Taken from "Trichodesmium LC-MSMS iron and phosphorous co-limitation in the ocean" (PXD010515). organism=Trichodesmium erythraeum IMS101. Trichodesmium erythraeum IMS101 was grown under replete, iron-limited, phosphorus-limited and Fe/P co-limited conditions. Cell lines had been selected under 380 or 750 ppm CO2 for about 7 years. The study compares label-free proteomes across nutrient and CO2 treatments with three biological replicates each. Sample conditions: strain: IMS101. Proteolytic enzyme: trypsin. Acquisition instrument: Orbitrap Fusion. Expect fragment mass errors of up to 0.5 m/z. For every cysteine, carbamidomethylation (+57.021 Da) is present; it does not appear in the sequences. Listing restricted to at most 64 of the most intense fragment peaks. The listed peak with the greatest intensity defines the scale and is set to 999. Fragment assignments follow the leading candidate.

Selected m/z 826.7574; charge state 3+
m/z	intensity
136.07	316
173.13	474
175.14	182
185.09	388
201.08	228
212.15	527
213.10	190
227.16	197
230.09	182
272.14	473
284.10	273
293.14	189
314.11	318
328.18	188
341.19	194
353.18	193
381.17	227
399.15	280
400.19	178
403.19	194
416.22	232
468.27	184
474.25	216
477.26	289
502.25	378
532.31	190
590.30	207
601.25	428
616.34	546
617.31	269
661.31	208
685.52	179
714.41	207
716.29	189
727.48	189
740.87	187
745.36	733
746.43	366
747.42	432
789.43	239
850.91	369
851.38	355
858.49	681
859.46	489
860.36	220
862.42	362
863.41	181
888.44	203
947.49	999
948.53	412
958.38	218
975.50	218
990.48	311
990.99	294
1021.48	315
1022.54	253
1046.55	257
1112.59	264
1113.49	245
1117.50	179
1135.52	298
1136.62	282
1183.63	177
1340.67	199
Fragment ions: 175.14 y1 +R, 416.22 y3 +QL, 616.34 y5 +SL, 745.36 y6 +E, 858.49 y7 +L, 1021.48 y8 +Y, 1135.52 y9 +N, 990.48 y17^2+, 173.13 b2 +TA, 272.14 b3 +V, 975.50 b18^2+, 399.15 y3-17, 1117.50 y9-18, 862.42 b9-18, 136.07 immonium Y, 617.31 y5 iso1, 746.43 y6 iso1, 863.41 b9-18 iso1, 1022.54 y8 iso1
Best match: TAVIDPPGESFTQNYLESLQLR - 0.90
Share of listed intensity explained: 35%
From protein: Flavin reductase-like, FMN-binding (Tery_0770, Q117X8)
Protein positions: 54-75
Protein's organism: Trichodesmium erythraeum
Observed mass: 2477.250 Da
Order not fixed by the main ion series: T1-A2, I4-D5, P6-Q13, Q20-L21